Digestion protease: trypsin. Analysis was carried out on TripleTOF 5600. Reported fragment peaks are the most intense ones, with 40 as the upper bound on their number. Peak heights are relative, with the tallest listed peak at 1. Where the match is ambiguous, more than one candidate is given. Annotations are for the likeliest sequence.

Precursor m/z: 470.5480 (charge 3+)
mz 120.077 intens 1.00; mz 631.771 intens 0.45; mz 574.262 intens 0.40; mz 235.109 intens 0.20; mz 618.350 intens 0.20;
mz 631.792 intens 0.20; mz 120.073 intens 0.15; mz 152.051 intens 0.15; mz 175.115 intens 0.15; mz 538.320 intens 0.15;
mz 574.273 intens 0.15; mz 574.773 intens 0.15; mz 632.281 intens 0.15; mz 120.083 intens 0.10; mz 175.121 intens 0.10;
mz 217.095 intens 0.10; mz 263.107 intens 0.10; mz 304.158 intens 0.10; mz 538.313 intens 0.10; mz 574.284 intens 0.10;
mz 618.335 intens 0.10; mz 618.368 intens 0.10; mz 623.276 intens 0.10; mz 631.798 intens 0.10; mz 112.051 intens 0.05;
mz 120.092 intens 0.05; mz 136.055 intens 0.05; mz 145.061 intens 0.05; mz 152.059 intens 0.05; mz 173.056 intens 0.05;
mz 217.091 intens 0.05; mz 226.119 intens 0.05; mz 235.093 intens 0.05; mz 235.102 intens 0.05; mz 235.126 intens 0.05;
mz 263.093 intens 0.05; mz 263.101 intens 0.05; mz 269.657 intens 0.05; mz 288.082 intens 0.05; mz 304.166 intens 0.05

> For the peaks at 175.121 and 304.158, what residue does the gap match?
A difference of 129.037 is observed; it matches glutamate (E), residue mass 129.043.

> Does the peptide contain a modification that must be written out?
None.

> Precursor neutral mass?
From (m/z − 1.00728) × 3 we get 1408.622 Da.

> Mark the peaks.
[(120.083, "Imm-F"), (175.121, "y1"), (235.109, "a2"), (263.101, "b2"), (288.082, "int DGD"), (304.158, "y2"), (574.262, "y9 2+"), (618.335, "y4"), (631.771, "y10 2+")]

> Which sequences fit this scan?
FDGDNNEWKER 0.98

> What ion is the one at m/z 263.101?
The peak at m/z 263.101 is assigned to b2, which represents the first 2 residues (FD), charge 1+.